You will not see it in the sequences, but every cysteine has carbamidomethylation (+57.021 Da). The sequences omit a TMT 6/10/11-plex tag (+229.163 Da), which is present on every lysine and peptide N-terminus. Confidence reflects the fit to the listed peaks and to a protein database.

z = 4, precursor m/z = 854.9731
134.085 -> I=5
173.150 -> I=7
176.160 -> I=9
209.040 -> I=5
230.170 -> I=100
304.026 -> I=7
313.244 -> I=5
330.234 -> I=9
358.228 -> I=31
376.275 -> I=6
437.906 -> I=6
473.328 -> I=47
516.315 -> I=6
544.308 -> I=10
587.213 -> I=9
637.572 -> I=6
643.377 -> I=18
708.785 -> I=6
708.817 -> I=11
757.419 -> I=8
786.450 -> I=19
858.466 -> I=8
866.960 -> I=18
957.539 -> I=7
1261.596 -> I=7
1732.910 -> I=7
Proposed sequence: QWVNTVAGEKLPECEAVCGKPK
Estimated probability: 90%
Molecular formula: C140[13C]16H254N34[15N]4O42S2 | Theoretical neutral mass: 3415.8767 Da | Precursor mass error: -3.9 ppm | Matched intensity: 80% | Bonds covered: 10 of 21 | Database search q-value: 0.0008 | Protein: Haptoglobin (Hp, Q61646) | Taxon: Mus musculus | Measured neutral mass: 3415.863 Da
Identified fragments:
230.17 intact tag
330.23 a1
358.23 b1
376.28 y1
473.33 y2
516.32 a2
544.31 b2
587.21 internal-PECEA
643.38 b3
757.42 b4
786.45 b10++
858.47 b5
866.96 y11++
957.54 b6
1732.91 y11

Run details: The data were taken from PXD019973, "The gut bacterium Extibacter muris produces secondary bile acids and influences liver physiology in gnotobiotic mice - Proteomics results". Biological source: Mus musculus. Recorded for this sample: material: liver. For digestion, trypsin was used. Acquired on Q Exactive HF.